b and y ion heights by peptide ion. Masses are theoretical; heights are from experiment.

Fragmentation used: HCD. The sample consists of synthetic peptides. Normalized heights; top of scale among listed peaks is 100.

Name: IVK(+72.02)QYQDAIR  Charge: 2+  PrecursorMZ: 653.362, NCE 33
  (175.12, 27) y1
  (213.16, 18) b2
  (288.20, 3) y2
  (359.24, 26) y3
  (413.28, 20) b3
  (474.27, 15) y4
  (547.29, 17) y8++
  (602.33, 25) y5
  (765.39, 87) y6
  (893.45, 78) y7
  (1093.56, 100) y8
  (1192.63, 14) y9

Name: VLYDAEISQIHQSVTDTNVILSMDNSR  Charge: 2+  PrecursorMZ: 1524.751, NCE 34
  (175.12, 23) y1
  (213.16, 17) b2
  (262.15, 14) y2
  (376.19, 100) y3
  (491.22, 28) y4
  (491.25, 10) b4
  (562.29, 14) b5
  (622.26, 25) y5
  (691.33, 60) b6
  (709.29, 68) y6
  (804.41, 27) b7
  (822.38, 84) y7
  (935.46, 49) y8
  (958.96, 9) y17++
  (1019.50, 22) b9
  (1034.53, 24) y9
  (1132.59, 16) b10
  (1148.57, 22) y10
  (1249.62, 96) y11
  (1269.65, 21) b11
  (1279.63, 17) y23++
  (1279.64, 17) b23++
  (1364.65, 34) y12
  (1397.71, 27) b12
  (1465.70, 62) y13
  (1484.74, 17) b13
  (1564.76, 27) y14
  (1651.80, 69) y15
  (1779.85, 35) y16
  (1916.91, 41) y17

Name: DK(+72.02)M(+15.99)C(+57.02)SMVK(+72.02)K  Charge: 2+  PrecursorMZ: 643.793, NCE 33
  (147.11, 51) y1
  (316.15, 51) b2
  (347.23, 100) y2
  (412.70, 5) y6++
  (446.30, 23) y3
  (463.19, 12) b3
  (577.34, 10) y4
  (664.37, 15) y5

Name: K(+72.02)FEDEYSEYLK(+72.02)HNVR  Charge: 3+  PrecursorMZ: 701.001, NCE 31
  (175.12, 44) y1
  (263.15, 17) y4++
  (274.19, 15) y2
  (348.19, 37) b2
  (363.21, 9) y5++
  (388.23, 38) y3
  (419.75, 9) y6++
  (477.23, 33) b3
  (486.20, 4) b7++
  (501.28, 23) y7++
  (525.29, 100) y4
  (565.80, 9) y8++
  (592.26, 4) b4
  (609.32, 28) y9++
  (690.85, 17) y10++
  (721.30, 12) b5
  (725.41, 66) y5
  (755.37, 18) y11++
  (812.88, 29) y12++
  (838.49, 44) y6
  (857.39, 3) b12++
  (877.41, 43) y13++
  (884.37, 8) b6
  (950.94, 22) y14++
  (971.40, 1) b7
  (1001.55, 38) y7
  (1100.44, 1) b8
  (1130.60, 21) y8
  (1217.63, 30) y9
  (1263.51, 1) b9
  (1380.69, 8) y10
  (1509.73, 1) y11

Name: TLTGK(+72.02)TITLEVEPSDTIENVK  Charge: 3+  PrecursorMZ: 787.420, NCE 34
  (147.11, 9) y1
  (215.14, 30) b2
  (246.18, 4) y2
  (316.19, 10) b3
  (360.22, 13) y3
  (373.21, 1) b4
  (444.76, 3) b8++
  (489.27, 22) y4
  (501.76, 36) y9++
  (573.32, 15) b5
  (602.35, 11) y5
  (674.37, 11) b6
  (703.40, 17) y6
  (787.46, 17) b7
  (818.43, 16) y7
  (829.43, 2) b15++
  (888.50, 7) b8
  (905.46, 27) y8
  (1001.59, 4) b9
  (1002.51, 100) y9
  (1130.63, 8) b10
  (1131.55, 15) y10
  (1229.70, 2) b11
  (1230.62, 7) y11
  (1359.66, 2) y12
  (1472.75, 1) y13
  (1573.80, 1) y14

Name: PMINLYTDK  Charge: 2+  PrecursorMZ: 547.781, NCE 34
  (147.11, 27) y1
  (229.10, 85) b2
  (262.14, 23) y2
  (342.18, 10) b3
  (363.19, 49) y3
  (456.23, 15) b4
  (526.25, 38) y4
  (569.31, 11) b5
  (639.33, 22) y5
  (753.38, 56) y6
  (866.46, 100) y7
  (997.50, 70) y8

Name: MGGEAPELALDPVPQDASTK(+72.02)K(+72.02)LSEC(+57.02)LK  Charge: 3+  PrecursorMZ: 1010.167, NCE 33
  (147.11, 67) y1
  (189.07, 14) b2
  (246.09, 14) b3
  (260.20, 37) y2
  (375.13, 20) b4
  (446.17, 46) b5
  (543.22, 11) b6
  (672.27, 46) b7
  (785.35, 78) b8
  (856.39, 100) b9
  (969.47, 61) b10
  (1084.50, 85) b11
  (1179.12, 55) y20++
  (1181.55, 9) b12
  (1280.62, 63) b13

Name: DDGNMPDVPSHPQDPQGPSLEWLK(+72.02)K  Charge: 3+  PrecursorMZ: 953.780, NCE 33
  (147.11, 49) y1
  (231.06, 57) b2
  (288.08, 22) b3
  (347.23, 68) y2
  (402.13, 100) b4
  (460.31, 32) y3
  (533.17, 79) b5
  (646.39, 36) y4
  (677.87, 12) y11++
  (775.43, 12) y5
  (847.94, 17) y14++
  (916.47, 11) y15++
  (1008.51, 62) y17++
  (1058.05, 36) y18++
  (1072.60, 21) y8
  (1129.63, 39) y9
  (1164.09, 89) y20++
  (1354.74, 98) y11
  (1694.87, 46) y14